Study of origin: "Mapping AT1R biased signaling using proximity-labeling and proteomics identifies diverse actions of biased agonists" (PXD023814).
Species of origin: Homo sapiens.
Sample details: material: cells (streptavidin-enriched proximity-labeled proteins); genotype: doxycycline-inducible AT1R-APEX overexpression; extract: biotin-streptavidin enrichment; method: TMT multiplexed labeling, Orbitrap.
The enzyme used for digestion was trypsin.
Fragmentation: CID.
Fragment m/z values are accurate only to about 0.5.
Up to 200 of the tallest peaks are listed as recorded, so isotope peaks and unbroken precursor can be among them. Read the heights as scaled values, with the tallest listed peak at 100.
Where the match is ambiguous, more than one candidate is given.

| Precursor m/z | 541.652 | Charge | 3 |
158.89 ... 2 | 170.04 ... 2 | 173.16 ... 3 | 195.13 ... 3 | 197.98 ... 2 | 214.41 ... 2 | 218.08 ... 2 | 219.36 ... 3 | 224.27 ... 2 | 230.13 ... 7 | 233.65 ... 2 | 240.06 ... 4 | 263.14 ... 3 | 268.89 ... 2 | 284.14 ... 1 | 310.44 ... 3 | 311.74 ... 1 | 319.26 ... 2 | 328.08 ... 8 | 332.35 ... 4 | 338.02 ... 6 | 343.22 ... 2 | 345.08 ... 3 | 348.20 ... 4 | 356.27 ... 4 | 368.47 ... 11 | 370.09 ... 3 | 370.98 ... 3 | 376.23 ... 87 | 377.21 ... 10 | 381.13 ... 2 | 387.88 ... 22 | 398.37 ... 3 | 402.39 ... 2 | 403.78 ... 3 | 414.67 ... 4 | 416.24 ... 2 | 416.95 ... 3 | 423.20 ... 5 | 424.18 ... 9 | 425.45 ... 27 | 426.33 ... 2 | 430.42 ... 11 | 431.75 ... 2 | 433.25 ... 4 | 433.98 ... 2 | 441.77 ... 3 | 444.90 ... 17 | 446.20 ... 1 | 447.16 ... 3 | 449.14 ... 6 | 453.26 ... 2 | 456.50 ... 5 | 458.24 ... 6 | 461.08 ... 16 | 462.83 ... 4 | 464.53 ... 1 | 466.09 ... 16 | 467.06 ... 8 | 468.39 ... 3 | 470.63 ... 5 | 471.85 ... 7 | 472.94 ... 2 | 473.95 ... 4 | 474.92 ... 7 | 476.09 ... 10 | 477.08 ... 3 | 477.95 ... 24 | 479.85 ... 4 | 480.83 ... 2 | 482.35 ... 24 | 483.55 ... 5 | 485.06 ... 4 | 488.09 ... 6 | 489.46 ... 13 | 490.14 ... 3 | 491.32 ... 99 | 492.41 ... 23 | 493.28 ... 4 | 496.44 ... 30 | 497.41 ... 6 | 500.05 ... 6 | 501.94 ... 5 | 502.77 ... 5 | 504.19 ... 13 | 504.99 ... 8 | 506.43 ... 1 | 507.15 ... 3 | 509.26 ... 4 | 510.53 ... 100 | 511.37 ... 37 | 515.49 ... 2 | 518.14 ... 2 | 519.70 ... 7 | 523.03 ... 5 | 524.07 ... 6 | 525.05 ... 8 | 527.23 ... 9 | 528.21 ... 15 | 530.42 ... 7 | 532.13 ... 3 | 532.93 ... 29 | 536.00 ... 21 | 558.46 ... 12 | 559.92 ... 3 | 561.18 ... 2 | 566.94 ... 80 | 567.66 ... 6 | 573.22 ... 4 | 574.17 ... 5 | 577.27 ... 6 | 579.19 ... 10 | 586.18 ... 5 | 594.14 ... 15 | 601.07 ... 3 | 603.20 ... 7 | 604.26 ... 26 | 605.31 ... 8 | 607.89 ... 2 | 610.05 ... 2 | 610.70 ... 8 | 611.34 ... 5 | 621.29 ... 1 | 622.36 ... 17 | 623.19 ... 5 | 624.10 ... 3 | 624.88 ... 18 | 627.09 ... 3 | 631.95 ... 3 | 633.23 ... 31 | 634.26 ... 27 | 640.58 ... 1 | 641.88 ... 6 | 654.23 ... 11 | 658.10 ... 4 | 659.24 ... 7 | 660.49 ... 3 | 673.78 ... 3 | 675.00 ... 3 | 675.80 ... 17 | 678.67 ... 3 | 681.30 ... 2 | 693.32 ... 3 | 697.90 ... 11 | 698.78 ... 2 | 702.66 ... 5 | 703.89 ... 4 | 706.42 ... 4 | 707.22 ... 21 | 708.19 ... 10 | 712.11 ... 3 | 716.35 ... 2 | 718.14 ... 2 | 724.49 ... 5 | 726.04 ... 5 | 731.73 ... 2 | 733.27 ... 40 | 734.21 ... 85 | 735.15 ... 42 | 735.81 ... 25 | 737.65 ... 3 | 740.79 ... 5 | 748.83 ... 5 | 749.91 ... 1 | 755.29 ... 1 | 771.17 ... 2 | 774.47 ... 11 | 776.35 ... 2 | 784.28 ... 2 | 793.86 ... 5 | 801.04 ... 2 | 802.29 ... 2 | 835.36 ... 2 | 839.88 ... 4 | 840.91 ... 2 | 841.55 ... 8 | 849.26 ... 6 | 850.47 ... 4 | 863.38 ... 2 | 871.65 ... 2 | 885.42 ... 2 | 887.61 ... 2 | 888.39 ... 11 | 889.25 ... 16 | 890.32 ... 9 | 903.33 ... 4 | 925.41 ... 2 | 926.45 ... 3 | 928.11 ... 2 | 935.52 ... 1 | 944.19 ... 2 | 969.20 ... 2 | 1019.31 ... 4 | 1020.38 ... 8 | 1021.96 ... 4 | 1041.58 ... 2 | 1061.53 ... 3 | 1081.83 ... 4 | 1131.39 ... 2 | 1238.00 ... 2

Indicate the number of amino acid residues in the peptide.
The peptide is 10 residues long.

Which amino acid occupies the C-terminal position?
That is lysine (K).

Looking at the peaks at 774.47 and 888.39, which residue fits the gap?
Between the peaks lies a gap of 113.92, matching asparagine (N), for which the residue mass is 114.04.

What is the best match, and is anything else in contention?
[TMT6plex]-FGQIVNMLDK[TMT6plex] 90%

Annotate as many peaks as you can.
510.53: b7(2+) | 491.32: y2 | 376.23: y1 | 566.94: b8(2+) | 425.45: y5(2+) | 604.26: y3 | 492.41: y2 iso1 | 387.88: b5(2+) | 536.00: p-H2O(3+) | 444.90: b6(2+) | 368.47: y4(2+) | 888.39: b6 | 774.47: b5 | 605.31: y3 iso1 | 1061.53: y7

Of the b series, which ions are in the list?
b5, b6, b7 and b8.

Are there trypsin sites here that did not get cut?
No, none.

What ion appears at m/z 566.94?
Assignment for m/z 566.94: b8(2+), i.e. the first 8 residues (FGQIVNML), charge 2+.